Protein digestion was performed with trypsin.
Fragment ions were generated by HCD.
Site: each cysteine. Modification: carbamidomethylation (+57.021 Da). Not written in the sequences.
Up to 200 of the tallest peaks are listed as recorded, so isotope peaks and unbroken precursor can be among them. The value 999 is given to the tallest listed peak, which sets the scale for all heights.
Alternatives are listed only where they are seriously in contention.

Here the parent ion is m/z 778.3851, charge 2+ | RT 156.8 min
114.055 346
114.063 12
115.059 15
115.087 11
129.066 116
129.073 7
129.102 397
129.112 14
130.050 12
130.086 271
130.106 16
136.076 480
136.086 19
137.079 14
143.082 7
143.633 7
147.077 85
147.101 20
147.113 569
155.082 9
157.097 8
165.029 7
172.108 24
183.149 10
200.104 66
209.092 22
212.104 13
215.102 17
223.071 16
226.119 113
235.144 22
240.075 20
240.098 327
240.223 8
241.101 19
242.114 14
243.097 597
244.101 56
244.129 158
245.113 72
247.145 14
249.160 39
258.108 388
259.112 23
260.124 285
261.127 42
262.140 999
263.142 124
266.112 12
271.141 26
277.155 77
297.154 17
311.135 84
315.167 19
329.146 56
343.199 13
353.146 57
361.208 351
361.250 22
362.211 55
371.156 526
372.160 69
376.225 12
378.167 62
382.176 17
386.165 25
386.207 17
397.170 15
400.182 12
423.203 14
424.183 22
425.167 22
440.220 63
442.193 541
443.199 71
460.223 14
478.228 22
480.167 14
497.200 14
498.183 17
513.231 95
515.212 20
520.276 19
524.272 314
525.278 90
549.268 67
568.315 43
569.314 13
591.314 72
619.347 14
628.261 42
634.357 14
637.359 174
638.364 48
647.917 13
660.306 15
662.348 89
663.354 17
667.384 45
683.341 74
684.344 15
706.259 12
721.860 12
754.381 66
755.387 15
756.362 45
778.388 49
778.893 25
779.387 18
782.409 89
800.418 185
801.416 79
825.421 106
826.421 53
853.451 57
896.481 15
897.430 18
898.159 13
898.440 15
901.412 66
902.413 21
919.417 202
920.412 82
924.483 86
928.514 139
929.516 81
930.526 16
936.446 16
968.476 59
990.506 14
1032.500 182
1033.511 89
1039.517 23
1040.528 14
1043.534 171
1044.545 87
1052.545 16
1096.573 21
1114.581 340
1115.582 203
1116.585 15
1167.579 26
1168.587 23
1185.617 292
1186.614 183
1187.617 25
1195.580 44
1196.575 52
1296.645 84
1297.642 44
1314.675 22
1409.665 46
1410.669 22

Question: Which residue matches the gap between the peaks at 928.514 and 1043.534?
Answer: The observed gap, 115.020, agrees with the residue mass of aspartate (D), 115.027.

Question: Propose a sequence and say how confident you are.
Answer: (carb)-AQQAADKYLYVDK
Match confidence: fairly high

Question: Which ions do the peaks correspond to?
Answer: 262.140 y2, 147.113 y1, 136.076 immonium Y, 129.102 y1-H2O, 258.108 internal AAD, 361.208 y3, 1114.581 y9, 524.272 y4, 1185.617 y10, 130.086 y1-NH3, 1115.582 y9 13C, 919.417 b8, 800.418 y6, 1186.614 y10 13C, 1032.500 b9, 637.359 y5, 1043.534 y8, 244.129 y2-H2O, 928.514 y7, 263.142 y2 13C, 525.278 y4 13C, 782.409 y6-H2O, 1033.511 b9 13C, 1044.545 y8 13C, 1296.645 y11-NH3, 920.412 b8 13C, 929.516 y7 13C, 801.416 y6 13C, 277.155 internal YL, 245.113 y2-NH3, 901.412 b8-H2O, 200.104 internal QA, 440.220 internal YLY, 378.167 internal YVD, 362.211 y3 13C, 1196.575 b10 13C, 778.388 precursor^2, 638.364 y5 13C, 1409.665 b12, 756.362 b7, 1195.580 b10, 1297.642 y11-NH3 13C, 568.315 internal KYLY, 628.261 b6, 249.160 internal YL-CO, 1167.579 a10, 271.141 internal QAA, 386.165 internal QAAD, 778.893 precursor^2 13C, 1187.617 y10 13C2, 172.108 internal QA-CO, 1168.587 a10 13C, 259.112 internal AAD 13C, 478.228 internal ADKY, 1410.669 b12 13C, 1096.573 y9-H2O, 902.413 b8-H2O 13C, 520.276 internal DKYL, 315.167 internal ADK, 215.102 internal VD, 930.526 y7 13C2, 1116.585 y9 13C2, 137.079 immonium Y 13C, 619.347 y5-H2O, 460.223 b8^2, 569.314 internal KYLY 13C, 343.199 y3-H2O, 376.225 internal LYV, 115.087 internal AA-CO, 143.082 internal AA

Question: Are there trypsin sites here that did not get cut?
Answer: 1 missed: after K7.

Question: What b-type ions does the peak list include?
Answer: b6, b7, b8, b9, b10 and b12.

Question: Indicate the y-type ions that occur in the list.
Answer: y1, y2, y3, y4, y5, y6, y7, y8, y9 and y10.